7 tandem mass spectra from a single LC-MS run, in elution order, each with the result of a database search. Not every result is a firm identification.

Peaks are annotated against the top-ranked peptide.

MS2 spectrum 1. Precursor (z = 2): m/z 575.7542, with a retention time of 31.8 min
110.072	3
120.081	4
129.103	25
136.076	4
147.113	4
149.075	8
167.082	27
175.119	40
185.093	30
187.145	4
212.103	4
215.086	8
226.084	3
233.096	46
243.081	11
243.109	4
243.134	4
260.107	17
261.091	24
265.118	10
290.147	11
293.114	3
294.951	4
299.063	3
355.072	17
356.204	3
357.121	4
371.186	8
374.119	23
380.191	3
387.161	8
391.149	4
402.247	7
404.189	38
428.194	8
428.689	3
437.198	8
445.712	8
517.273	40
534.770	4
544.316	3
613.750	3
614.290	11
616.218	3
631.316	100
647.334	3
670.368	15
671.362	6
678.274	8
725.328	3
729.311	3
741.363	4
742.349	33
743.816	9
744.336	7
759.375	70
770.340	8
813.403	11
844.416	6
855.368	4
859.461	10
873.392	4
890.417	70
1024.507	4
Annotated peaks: 175.119: y1, 233.096: a2, 243.081: b2-H2O, 243.109: int. QN, 260.107: int. MQ, 261.091: b2, 290.147: y2, 371.186: y6-H2O++, 374.119: b3-H2O, 380.191: y6++, 387.161: y3-NH3, 404.189: y3, 437.198: y7-NH3++, 445.712: y7++, 517.273: y4, 614.290: y5-NH3, 616.218: b5-H2O, 631.316: y5, 729.311: b6-H2O, 741.363: y6-H2O, 742.349: y6-NH3, 759.375: y6, 873.392: y7-NH3, 890.417: y7
Putative peptide: (+42.01)-M(+15.99)AMQNLNDR
Estimated confidence: 0.99
Modified residues: acetylation on the N-terminus and oxidation on M1 | Formula: C44H75N15O17S2 | Theoretical neutral mass: 1149.4907 Da | Mass error: +2.8 ppm | Organism: Homo sapiens

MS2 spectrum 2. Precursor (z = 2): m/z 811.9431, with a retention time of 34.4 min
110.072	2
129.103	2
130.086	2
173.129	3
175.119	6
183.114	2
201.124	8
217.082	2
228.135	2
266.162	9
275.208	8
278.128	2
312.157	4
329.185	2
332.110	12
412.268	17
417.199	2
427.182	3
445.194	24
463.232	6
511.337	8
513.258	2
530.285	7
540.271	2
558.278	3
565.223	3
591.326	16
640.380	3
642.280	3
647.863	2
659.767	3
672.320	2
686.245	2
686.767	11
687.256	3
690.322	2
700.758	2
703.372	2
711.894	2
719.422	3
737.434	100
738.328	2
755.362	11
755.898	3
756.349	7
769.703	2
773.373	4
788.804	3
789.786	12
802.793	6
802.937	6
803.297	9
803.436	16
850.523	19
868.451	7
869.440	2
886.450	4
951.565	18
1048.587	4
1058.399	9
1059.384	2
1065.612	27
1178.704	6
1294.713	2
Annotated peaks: 110.072: H immonium, 129.103: y1-H2O, 130.086: y1-NH3, 173.129: a2, 183.114: b2-H2O, 201.124: b2, 217.082: int. SE, 228.135: int. LN, 266.162: int. HK, 275.208: y2, 312.157: b3-H2O, 329.185: int. LNT, 332.110: int. SED, 412.268: y3, 417.199: a4, 427.182: b4-H2O, 445.194: b4, 463.232: int. PEVH, 511.337: y4, 530.285: a5, 540.271: b5-H2O, 558.278: b5, 591.326: int. PEVHK, 640.380: y5, 672.320: b6, 703.372: y12-NH3++, 711.894: y12++, 719.422: y6-H2O, 737.434: y6, 755.362: b7-H2O, 756.349: b7-NH3, 773.373: b7, 802.937: precursor-H2O++, 803.436: precursor-NH3++, 850.523: y7, 868.451: b8-H2O, 886.450: b8, 951.565: y8, 1048.587: y9-NH3, 1065.612: y9, 1178.704: y10
Putative peptide: LSEDLNTIPEVHKK
Estimated confidence: 0.99
Modified residues: none | Formula: C71H119N19O24 | Theoretical neutral mass: 1621.8675 Da | Mass error: +2.5 ppm | Organism: Homo sapiens

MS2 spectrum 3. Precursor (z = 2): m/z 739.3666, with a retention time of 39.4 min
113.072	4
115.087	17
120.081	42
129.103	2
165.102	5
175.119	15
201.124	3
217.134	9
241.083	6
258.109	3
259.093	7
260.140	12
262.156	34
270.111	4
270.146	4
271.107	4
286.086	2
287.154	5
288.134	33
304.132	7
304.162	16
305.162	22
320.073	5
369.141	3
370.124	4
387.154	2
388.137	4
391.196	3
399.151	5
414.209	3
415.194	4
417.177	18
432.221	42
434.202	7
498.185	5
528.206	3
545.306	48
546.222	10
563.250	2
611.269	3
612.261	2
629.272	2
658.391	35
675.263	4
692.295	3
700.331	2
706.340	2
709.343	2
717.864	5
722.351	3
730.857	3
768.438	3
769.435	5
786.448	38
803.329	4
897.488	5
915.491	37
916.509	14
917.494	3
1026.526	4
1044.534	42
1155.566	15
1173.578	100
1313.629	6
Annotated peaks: 120.081: F immonium, 175.119: y1, 241.083: int. EE-H2O, 258.109: int. EQ, 259.093: int. EE, 287.154: b2-H2O, 288.134: b2-NH3, 304.162: y2, 305.162: b2, 369.141: int. EEQ-H2O, 370.124: int. EEE-H2O, 387.154: int. EEQ, 388.137: int. EEE, 414.209: y3-H2O, 415.194: y3-NH3, 417.177: b3-NH3, 432.221: y3, 434.202: b3, 545.306: y4, 546.222: b4-NH3, 563.250: b4, 658.391: y5, 675.263: b5-NH3, 692.295: b5, 730.857: precursor-NH3++, 768.438: y6-H2O, 786.448: y6, 803.329: b6-NH3, 897.488: y7-H2O, 915.491: y7, 1026.526: y8-H2O, 1044.534: y8, 1155.566: y9-H2O, 1173.578: y9, 1313.629: y10-NH3
Putative peptide: FR(+0.98)EEEQLLQER
Estimated confidence: 0.98
Modified residues: citrullination on R2 | Formula: C63H100N18O23 | Theoretical neutral mass: 1476.7209 Da | Mass error: -1.5 ppm | Organism: Homo sapiens

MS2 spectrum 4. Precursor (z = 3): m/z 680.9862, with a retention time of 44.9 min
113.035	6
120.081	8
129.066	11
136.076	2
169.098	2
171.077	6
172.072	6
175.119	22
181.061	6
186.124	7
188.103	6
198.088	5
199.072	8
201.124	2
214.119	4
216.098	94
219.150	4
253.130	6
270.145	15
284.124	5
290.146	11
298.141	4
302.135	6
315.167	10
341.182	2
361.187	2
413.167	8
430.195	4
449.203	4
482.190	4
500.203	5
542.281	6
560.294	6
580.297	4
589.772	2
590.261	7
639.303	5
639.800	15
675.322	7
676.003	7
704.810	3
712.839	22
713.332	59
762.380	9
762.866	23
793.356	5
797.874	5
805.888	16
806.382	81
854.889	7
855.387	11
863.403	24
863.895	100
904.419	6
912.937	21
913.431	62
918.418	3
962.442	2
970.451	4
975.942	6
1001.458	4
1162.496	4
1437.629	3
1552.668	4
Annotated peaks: 120.081: F immonium, 175.119: y1, 186.124: int. NV-CO, 188.103: a2, 198.088: b2-H2O, 199.072: b2-NH3, 214.119: int. NV, 216.098: b2, 284.124: int. VDS-H2O, 290.146: y2, 298.141: b3-NH3, 302.135: int. VDS, 315.167: b3, 361.187: int. FVN, 413.167: b4-NH3, 430.195: b4, 449.203: int. DSVF, 500.203: b5-NH3, 542.281: y4-H2O, 560.294: y4, 590.261: y9++, 639.800: y10++, 675.322: y5, 713.332: y11++, 762.866: y12++, 797.874: y13-NH3++, 806.382: y13++, 854.889: y14-H2O++, 855.387: y14-NH3++, 863.895: y14++, 904.419: y15-H2O++, 913.431: y15++, 970.451: y16++, 1162.496: y9-NH3
Putative peptide: TNVDSVFVNFQN(+0.98)DRNDR
Estimated confidence: 0.60
Close rivals: TNVDSVFVNFQ(+0.98)NDRNDR (confidence 0.25); TNVDSVFVN(+0.98)FQNDRNDR (confidence 0.10)
Localization is not certain.
Organism: Homo sapiens

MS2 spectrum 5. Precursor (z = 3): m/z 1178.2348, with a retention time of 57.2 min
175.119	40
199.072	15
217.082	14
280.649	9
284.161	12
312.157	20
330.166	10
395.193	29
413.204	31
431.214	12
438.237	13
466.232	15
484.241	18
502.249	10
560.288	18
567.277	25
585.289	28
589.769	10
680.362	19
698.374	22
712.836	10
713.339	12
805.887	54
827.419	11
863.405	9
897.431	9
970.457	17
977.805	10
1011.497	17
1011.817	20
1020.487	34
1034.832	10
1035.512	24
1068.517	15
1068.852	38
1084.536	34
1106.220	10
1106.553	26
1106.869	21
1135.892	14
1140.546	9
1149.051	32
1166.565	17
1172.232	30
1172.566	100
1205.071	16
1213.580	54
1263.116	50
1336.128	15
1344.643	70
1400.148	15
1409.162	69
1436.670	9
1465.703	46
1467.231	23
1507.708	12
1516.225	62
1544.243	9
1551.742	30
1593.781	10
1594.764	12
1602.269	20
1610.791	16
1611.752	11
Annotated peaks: 175.119: y1, 199.072: b2-H2O, 217.082: b2, 280.649: y4++, 312.157: b3-H2O, 330.166: b3, 413.204: b4-H2O, 431.214: b4, 484.241: b5-H2O, 502.249: b5, 560.288: y4, 585.289: b6-H2O, 589.769: y9++, 698.374: b7-H2O, 712.836: y11++, 713.339: y11++ M+1, 805.887: y13++, 827.419: b8-H2O, 863.405: y14++, 1020.487: y17++, 1068.517: y27+++, 1068.852: y27+++ M+1, 1084.536: y18++, 1140.546: y19-NH3++, 1149.051: y19++, 1172.232: precursor-H2O+++, 1172.566: precursor-NH3+++, 1205.071: y20-NH3++, 1213.580: y20++, 1263.116: y21++, 1336.128: y22-NH3++, 1344.643: y22++, 1400.148: y23-H2O++, 1409.162: y23++, 1465.703: y24++, 1507.708: y25-NH3++, 1516.225: y25++, 1551.742: y26++, 1594.764: b14, 1602.269: y27++, 1610.791: y13
Putative peptide: ESLTATLEYVEEKTNVDSVFVNFQNDRNDR
Estimated confidence: 0.99
Modified residues: none | Formula: C151H234N42O56 | Theoretical neutral mass: 3531.6754 Da | Mass error: +2.0 ppm | Organism: Homo sapiens

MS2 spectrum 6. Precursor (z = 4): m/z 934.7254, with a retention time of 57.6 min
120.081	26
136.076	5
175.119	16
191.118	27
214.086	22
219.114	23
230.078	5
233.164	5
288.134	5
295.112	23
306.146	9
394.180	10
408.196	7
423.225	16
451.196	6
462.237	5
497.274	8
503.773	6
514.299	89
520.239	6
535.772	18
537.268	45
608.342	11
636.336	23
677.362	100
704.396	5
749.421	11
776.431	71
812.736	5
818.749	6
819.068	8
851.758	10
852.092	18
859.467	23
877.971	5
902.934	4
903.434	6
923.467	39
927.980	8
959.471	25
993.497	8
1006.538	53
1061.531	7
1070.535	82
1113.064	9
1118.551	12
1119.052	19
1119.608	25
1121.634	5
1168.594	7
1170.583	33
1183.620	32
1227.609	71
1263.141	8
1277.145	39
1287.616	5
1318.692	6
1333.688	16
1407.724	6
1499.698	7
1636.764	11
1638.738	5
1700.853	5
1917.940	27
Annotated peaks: 120.081: F immonium, 136.076: Y immonium, 175.119: y1, 191.118: a2, 219.114: b2, 230.078: int. DN, 288.134: b3-H2O, 295.112: int. YM, 306.146: b3, 394.180: int. FM(+15.99)V, 408.196: int. IFM(+15.99), 423.225: int. PPLD, 451.196: b4-H2O, 462.237: y7++, 497.274: y4-NH3, 503.773: y8-CH4SO++, 514.299: y4, 535.772: y8++, 537.268: int. PPLDN, 636.336: int. PPLDNV, 677.362: y5, 776.431: y6, 851.758: b23+++, 852.092: b23+++ M+1, 859.467: y7-CH4SO, 902.934: b16++, 903.434: b16++ M+1, 923.467: y7, 959.471: b17++, 1006.538: y8-CH4SO, 1070.535: y8, 1113.064: b20++, 1170.583: b21++, 1183.620: y9, 1227.609: b22++, 1277.145: b23++, 1287.616: b11, 1333.688: b24++, 1499.698: b13, 1636.764: b14, 1917.940: b17
Putative peptide: AFSYMGFEVVRPDHPALPPLDNVIFM(+15.99)VYPLER
Estimated confidence: 0.99
Modified residues: oxidation on M26 | Formula: C175H259N41O46S2 | Theoretical neutral mass: 3734.8629 Da | Mass error: +2.6 ppm | Organism: Homo sapiens

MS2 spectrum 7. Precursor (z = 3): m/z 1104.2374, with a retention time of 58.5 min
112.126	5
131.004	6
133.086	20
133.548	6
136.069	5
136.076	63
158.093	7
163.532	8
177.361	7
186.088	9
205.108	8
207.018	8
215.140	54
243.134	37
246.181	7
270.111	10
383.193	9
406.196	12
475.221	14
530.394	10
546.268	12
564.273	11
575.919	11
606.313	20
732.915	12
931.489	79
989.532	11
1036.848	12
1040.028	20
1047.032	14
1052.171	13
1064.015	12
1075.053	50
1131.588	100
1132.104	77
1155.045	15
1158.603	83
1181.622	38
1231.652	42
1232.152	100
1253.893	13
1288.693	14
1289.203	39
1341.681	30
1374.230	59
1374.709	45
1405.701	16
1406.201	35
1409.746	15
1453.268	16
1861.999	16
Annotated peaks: 136.076: Y immonium, 158.093: y1-NH3, 215.140: a2, 243.134: b2, 406.196: b3, 475.221: b4-H2O, 546.268: b5-H2O, 564.273: b5, 606.313: y4, 931.489: y15++, 1075.053: y18++, 1131.588: y19++, 1158.603: y9, 1231.652: y21++, 1232.152: y21++ M+1, 1374.230: y24++, 1409.746: y25++, 1453.268: y26++, 1861.999: y15
Putative peptide: ELYSAGN(+0.98)LTVLATDPLLHQDPVQLDFHFR
Estimated confidence: 0.75
Close rivals: ELYSAGNLTVLATDPLLHQDPVQLDFHFR with an M+1 precursor (confidence 0.10)
Either deamidation, or the instrument picked a heavier isotope.
Organism: Homo sapiens

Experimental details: In terms of species, the sample is from Homo sapiens. Peptides were generated by digestion with trypsin. Peptide fragmentation: HCD.